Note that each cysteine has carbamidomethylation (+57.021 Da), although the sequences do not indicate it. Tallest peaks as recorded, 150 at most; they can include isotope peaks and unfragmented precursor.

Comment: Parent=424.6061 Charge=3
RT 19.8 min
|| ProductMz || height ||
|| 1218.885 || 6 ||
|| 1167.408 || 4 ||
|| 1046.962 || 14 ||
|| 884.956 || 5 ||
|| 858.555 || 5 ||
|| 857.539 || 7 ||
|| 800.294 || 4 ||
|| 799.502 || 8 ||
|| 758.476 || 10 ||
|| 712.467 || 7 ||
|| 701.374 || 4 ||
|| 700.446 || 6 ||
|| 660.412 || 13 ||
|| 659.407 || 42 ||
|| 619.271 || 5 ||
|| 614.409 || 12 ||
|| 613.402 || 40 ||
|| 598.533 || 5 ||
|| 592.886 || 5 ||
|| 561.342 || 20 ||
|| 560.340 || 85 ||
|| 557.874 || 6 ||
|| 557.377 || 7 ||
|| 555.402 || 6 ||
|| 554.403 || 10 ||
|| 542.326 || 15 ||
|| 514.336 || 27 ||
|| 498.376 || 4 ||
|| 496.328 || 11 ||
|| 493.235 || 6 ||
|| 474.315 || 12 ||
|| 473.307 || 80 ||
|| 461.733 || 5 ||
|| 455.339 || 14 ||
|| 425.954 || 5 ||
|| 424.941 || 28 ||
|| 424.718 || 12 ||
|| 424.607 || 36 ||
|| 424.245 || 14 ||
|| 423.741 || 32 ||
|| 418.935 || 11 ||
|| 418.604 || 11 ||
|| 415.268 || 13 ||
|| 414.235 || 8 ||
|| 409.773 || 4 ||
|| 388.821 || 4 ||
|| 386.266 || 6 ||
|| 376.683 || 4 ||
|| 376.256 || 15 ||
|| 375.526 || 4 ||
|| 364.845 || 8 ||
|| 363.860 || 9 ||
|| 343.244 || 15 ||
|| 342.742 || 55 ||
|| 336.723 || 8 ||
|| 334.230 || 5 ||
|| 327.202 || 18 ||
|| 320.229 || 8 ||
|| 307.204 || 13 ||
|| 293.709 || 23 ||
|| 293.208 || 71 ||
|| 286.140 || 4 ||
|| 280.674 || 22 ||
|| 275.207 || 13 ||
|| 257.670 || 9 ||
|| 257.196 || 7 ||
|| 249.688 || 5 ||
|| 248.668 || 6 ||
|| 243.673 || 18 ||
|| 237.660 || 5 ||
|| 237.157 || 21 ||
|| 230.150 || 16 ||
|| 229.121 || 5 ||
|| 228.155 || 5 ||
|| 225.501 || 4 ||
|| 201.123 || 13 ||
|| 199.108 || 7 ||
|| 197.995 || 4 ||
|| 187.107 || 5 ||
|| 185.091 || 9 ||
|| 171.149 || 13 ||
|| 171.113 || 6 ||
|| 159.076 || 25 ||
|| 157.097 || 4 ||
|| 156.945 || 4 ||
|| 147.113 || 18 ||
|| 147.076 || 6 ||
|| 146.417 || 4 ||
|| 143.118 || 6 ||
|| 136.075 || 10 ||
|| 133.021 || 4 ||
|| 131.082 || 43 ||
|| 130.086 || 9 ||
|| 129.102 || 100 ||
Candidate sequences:
  SAKKVVVSPTKK (very high, 99%)
Modified residues: none; Mass error: -0.6 ppm; Intensity explained: 65%; Backbone bonds with an ion: 10 of 11; Source protein: Nucleolin (NCL, P19338); Residues: 60-71; Protein's organism: Homo sapiens; Measured neutral mass: 1270.796 Da
Assigned peaks: 129.102 = y1-H2O, 560.340 = y5, 473.307 = y4, 131.082 = a2, 659.407 = y6, 613.402 = b6, 424.607 = parent 3+, 424.941 = parent 3+ isotope, 514.336 = b5, 159.076 = b2, 280.674 = y5 2+, 237.157 = y4 2+, 561.342 = y5 isotope, 327.202 = int. PTK, 147.113 = y1, 230.150 = int. TK, 542.326 = y5-H2O, 376.256 = y3, 660.412 = y6 isotope, 275.207 = y2, 307.204 = b6 2+, 415.268 = b4, 474.315 = y4 isotope, 614.409 = b6 isotope, 496.328 = b5-H2O, 418.604 = parent-H2O 3+, 418.935 = parent-H2O 3+ isotope, 758.476 = y7, 257.670 = b5 2+, 185.091 = int. SP, 130.086 = y1-NH3, 414.235 = int. SPTK, 799.502 = b8, 199.108 = int. PT, 857.539 = y8, 257.196 = y2-H2O, 557.377 = y10 2+, 712.467 = b7, 248.668 = b5-H2O 2+, 557.874 = y10 2+ isotope, 171.113 = int. PT-CO, 592.886 = y11 2+, 228.155 = y4-H2O 2+, 187.107 = int. VS, 237.660 = y4 2+ isotope, 157.097 = int. SP-CO, 286.140 = int. SPT

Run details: The sample material stems from Homo sapiens. MS/MS fragmentation: HCD.